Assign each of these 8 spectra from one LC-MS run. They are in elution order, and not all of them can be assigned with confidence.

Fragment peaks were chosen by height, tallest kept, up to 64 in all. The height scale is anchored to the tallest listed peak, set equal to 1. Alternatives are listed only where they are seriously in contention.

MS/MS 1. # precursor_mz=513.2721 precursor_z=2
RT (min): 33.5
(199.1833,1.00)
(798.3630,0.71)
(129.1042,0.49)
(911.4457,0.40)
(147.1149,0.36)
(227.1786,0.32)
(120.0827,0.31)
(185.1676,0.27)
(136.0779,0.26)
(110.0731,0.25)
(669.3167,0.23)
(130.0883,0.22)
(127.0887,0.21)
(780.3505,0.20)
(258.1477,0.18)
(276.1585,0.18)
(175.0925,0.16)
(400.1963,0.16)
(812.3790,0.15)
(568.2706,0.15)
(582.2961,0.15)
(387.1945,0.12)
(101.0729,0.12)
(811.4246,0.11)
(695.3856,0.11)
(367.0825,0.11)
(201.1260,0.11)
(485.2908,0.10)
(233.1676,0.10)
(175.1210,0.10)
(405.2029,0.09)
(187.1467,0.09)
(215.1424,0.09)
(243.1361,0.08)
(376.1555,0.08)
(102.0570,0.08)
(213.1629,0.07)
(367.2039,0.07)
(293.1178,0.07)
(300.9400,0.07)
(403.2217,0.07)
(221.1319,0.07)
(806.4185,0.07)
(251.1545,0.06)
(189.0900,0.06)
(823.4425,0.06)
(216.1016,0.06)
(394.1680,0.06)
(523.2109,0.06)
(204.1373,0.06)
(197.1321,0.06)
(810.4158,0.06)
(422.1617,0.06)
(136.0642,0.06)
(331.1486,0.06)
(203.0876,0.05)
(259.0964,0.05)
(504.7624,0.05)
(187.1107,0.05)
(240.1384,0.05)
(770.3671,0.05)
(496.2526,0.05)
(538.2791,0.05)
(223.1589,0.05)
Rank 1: ILETYEEK isolated at M+1 [99%]
Bond coverage: 7 of 7
Source protein: UPF0122 protein BTBSAS_80082 (ylxM, A0A1D2K7J0)
Measured neutral mass: 1024.530 Da (M+1 peak)
Order not shown by the fragments: none
Labelled peaks: imm(E) 102.0570; y1-H2O 129.1042; y1-NH3 130.0883; imm(Y) 136.0779; y1 147.1149; a2 199.1833; LE-CO internal 215.1424; b2 227.1786; LE internal 243.1361; y2-H2O 258.1477; EE internal 259.0964; y2 276.1585; YE internal 293.1178; ETY-H2O internal 376.1555; y3-H2O 387.1945; ETY internal 394.1680; y3 405.2029; YEE internal 422.1617; ETYE internal 523.2109; y4 568.2706; y5 669.3167; y6-H2O 780.3505; y6 798.3630; y7 911.4457

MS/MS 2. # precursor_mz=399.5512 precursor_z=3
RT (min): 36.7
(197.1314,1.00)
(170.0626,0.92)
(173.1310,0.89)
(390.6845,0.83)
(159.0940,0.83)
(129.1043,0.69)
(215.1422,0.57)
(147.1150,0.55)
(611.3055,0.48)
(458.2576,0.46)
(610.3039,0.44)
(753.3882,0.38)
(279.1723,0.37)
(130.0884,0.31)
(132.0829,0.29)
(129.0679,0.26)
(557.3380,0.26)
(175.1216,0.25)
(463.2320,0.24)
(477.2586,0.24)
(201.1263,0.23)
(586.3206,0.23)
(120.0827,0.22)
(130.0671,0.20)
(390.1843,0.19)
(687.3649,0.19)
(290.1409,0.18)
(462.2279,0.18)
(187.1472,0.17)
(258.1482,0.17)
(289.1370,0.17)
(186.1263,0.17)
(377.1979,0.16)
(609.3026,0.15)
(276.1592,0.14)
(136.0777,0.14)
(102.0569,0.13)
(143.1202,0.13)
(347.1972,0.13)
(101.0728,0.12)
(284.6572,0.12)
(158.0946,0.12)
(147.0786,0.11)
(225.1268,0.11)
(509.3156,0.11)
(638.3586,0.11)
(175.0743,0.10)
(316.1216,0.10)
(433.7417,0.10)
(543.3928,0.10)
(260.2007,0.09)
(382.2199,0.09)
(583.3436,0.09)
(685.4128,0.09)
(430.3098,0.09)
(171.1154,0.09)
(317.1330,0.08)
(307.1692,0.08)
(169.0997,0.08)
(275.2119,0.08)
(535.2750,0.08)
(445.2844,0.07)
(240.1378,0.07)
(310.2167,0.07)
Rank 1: EISLDEAYKK isolated at M+1 [99%]
Bond coverage: 7 of 9
Measured neutral mass: 1195.632 Da (M+1 peak)
Order not shown by the fragments: E1-I2, A7-Y8
Labelled peaks: a1 102.0569; y1-H2O 129.1043; y1-NH3 130.0884; imm(Y) 136.0777; y1 147.1150; a2 215.1422; b2-H2O 225.1268; y2 275.2119; y6(2+) 377.1979; y7(2+) 433.7417; y8(2+) 477.2586; y4 509.3156; y5 638.3586; y6 753.3882

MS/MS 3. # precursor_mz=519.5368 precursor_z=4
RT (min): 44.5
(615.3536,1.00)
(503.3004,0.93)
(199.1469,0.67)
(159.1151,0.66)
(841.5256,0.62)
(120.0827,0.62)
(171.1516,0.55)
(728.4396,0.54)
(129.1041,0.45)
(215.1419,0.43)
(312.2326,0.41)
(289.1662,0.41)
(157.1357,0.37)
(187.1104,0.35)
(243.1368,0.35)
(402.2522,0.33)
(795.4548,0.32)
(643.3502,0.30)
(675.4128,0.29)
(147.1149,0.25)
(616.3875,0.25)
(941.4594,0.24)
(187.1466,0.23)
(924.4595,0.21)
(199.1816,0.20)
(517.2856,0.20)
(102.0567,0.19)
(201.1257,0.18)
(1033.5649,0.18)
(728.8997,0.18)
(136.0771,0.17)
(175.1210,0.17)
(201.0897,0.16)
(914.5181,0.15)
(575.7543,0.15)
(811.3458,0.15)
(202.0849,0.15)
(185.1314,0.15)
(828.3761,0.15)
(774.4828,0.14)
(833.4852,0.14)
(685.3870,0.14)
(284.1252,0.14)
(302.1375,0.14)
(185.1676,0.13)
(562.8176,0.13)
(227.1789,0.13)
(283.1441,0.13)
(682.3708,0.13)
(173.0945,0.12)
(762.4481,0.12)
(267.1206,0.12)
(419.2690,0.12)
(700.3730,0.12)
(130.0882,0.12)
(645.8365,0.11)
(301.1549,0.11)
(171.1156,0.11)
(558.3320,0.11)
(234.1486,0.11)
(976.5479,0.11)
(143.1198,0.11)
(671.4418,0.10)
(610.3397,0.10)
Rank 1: ANKTDLVNSVAEATELSK[Carbamidomethyl]K [35%]
Measured neutral mass: 2074.118 Da
Labelled peaks: imm(E) 102.0567; y1-H2O 129.1041; y1-NH3 130.0882; y1 147.1149; y3 419.2690; y9(2+) 517.2856; y11(2+) 610.3397; a6 615.3536; b6 643.3502; y6 762.4481; y7 833.4852; y9 1033.5649

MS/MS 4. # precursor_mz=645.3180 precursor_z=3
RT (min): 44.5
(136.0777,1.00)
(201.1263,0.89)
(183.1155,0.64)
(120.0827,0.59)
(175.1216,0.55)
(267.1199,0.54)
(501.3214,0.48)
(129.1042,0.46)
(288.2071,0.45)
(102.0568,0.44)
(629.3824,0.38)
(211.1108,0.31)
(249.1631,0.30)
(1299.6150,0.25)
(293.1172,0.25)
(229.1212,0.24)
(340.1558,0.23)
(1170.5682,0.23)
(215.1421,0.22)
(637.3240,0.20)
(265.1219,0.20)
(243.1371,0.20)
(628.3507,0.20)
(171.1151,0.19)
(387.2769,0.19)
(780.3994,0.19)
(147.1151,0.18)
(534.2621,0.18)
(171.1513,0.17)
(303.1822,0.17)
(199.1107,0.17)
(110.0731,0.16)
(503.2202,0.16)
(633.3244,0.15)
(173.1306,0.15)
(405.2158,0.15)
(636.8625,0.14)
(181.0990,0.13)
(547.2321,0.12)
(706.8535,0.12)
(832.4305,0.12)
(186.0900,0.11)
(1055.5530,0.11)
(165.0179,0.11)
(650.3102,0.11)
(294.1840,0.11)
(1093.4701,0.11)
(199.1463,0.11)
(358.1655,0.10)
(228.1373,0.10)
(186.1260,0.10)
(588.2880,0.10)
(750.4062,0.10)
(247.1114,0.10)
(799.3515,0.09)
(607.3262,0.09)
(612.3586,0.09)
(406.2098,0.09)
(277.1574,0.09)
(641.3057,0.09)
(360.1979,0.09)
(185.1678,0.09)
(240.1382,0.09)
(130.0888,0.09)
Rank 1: EKYPNIN[Deamidated]YEFVEGSNK isolated at M+2 [45%]; else EKYPN[Deamidated]INYEFVEGSNK isolated at M+2 [30%]
Measured neutral mass: 1932.932 Da (M+2 peak)
Labelled peaks (best match): a1 102.0568; imm(F) 120.0827; y1-H2O 129.1042; y1-NH3 130.0888; imm(Y) 136.0777; y1 147.1151; b3(2+) 211.1108; b2-H2O 240.1382; y4 405.2158; y5 534.2621; y6 633.3244; b10-H2O(2+) 641.3057; b10(2+) 650.3102; y7 780.3994; b10 1299.6150

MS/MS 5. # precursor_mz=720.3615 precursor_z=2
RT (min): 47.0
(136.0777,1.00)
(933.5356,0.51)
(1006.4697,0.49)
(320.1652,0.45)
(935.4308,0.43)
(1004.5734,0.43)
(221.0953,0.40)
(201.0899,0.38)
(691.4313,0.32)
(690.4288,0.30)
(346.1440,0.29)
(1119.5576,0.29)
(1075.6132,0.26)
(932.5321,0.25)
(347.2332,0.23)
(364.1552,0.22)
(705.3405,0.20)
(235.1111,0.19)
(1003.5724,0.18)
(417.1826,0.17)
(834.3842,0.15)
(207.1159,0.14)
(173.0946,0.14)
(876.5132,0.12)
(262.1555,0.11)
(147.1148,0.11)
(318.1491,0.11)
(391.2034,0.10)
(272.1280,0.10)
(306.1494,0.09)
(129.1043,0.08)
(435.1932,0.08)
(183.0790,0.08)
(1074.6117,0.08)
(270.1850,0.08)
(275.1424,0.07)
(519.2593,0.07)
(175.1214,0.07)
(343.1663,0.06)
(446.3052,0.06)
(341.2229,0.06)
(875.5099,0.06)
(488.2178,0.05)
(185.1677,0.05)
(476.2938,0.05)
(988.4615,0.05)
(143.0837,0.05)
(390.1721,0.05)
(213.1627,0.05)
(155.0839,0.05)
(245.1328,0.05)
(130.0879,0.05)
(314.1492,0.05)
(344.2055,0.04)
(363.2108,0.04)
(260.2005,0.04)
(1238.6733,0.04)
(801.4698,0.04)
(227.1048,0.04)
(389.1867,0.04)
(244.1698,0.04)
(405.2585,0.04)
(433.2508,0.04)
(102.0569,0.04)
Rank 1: YGVLATEWQESR isolated at M+1 [99%]
Bond coverage: 10 of 11
Measured neutral mass: 1438.708 Da (M+1 peak)
Order not shown by the fragments: Y1-G2
Labelled peaks: imm(E) 102.0569; imm(Y) 136.0777; y1 175.1214; b2 221.0953; y2 262.1555; GVL internal 270.1850; b3 320.1652; GVLA internal 341.2229; y3 391.2034; a4 405.2585; TEW internal 417.1826; b4 433.2508; ATEW internal 488.2178; y4 519.2593; y5 705.3405; y6 834.3842; y7 935.4308; y8-H2O 988.4615; y8 1006.4697; y9 1119.5576

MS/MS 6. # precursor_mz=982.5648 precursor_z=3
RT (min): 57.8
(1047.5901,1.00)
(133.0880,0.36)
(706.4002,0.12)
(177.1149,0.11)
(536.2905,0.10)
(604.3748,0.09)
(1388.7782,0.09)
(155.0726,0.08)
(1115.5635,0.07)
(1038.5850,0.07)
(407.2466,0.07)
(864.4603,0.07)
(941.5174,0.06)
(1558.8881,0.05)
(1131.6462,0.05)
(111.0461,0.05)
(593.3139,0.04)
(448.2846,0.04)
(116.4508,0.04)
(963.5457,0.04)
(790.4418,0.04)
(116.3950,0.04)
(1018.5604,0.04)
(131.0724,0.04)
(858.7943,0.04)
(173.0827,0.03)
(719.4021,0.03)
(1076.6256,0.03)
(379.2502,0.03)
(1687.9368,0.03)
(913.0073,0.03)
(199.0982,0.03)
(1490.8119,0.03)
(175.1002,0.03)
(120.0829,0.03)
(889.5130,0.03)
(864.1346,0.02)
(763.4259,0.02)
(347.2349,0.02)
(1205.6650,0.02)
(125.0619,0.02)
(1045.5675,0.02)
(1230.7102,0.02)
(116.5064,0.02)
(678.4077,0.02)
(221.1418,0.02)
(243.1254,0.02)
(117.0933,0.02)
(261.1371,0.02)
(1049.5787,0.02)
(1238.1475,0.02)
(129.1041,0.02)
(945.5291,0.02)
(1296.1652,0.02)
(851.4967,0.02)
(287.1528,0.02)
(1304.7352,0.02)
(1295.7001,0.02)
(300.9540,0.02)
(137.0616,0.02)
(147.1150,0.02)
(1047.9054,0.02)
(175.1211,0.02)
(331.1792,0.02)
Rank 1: unidentified
Measured neutral mass: 2944.673 Da

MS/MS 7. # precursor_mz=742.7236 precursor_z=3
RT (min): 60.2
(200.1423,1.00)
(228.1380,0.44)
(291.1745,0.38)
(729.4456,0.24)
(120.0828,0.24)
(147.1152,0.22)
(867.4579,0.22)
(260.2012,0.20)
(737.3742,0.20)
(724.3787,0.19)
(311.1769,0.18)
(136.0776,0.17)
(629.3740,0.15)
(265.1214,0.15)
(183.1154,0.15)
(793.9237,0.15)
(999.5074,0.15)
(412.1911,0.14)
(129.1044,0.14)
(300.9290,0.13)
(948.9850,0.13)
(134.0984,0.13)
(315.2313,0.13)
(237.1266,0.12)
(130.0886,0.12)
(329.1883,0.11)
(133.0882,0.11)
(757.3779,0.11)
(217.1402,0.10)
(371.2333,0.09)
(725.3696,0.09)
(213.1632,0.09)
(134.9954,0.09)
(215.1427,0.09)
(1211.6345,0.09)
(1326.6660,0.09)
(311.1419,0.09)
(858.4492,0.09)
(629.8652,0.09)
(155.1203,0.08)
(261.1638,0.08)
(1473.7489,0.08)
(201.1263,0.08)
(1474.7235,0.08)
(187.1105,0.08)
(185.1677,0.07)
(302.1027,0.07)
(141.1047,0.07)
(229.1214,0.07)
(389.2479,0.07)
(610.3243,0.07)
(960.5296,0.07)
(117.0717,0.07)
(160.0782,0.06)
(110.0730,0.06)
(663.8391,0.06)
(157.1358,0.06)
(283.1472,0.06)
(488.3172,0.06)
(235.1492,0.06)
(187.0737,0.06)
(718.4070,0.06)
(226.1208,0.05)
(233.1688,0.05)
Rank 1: NLTYFLFDGGHELTEVEIK isolated at M+1 [99%]
Bond coverage: 13 of 18
Measured neutral mass: 2225.149 Da (M+1 peak)
Order not shown by the fragments: N1-L2, G9-H11, E12-L13, T14-E15
Labelled peaks: imm(H) 110.0730; imm(F) 120.0828; y1-H2O 129.1044; y1-NH3 130.0886; imm(Y) 136.0776; y1 147.1152; a2 200.1423; EV-CO internal 201.1263; LT internal 215.1427; b2 228.1380; EV internal 229.1214; FL-CO internal 233.1688; TY-CO internal 237.1266; y2 260.2012; FL internal 261.1638; TY internal 265.1214; YF-CO internal 283.1472; YF internal 311.1419; b3-H2O 311.1769; b3 329.1883; y3-H2O 371.2333; y3 389.2479; TYF internal 412.1911; y4 488.3172; y12(2+) 663.8391; y6 718.4070; y13(2+) 737.3742; y14(2+) 793.9237; y15-H2O(2+) 858.4492; y15(2+) 867.4579; y16(2+) 948.9850; y8 960.5296; y17(2+) 999.5074; y11 1211.6345; y12 1326.6660; y13 1473.7489

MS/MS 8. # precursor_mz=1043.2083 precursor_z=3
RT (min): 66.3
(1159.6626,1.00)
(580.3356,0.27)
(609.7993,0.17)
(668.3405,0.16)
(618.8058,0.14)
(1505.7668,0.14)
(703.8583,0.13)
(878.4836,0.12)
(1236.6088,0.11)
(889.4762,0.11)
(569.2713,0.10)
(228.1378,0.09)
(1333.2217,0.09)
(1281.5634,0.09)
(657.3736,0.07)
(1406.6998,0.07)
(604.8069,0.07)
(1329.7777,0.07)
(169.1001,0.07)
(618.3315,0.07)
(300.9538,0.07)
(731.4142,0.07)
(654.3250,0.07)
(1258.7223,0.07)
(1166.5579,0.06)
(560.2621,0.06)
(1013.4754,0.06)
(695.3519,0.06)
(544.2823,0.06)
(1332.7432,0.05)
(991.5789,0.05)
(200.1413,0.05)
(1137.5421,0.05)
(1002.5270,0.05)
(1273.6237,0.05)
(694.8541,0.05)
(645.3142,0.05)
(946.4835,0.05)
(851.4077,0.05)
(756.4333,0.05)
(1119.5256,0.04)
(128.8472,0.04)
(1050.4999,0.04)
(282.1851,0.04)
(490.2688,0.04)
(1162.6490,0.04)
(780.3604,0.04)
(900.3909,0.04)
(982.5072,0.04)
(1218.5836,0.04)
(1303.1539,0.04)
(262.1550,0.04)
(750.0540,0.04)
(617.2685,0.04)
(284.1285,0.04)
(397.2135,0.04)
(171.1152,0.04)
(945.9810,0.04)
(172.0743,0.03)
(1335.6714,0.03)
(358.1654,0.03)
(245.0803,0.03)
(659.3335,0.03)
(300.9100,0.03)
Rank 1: HQITENQWEDPKVTALLNELDEINLY isolated at M+2 [40%]
Measured neutral mass: 3126.603 Da (M+2 peak)
Labelled peaks: b7 851.4077; b16(2+) 945.9810; b16(2+) M+1 946.4835; b17(2+) 1002.5270; y10-NH3 1218.5836; b10 1281.5634

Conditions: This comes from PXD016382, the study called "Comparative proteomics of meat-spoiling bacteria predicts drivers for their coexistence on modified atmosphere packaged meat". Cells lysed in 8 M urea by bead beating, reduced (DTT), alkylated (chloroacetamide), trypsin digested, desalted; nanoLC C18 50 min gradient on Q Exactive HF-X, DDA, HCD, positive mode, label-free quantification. Conditions of this sample: material: bacterial cells; medium: meat simulation medium; time: exponential growth phase. The protease used was trypsin. Spectra from Q Exactive HF-X, fragmentation method HCD.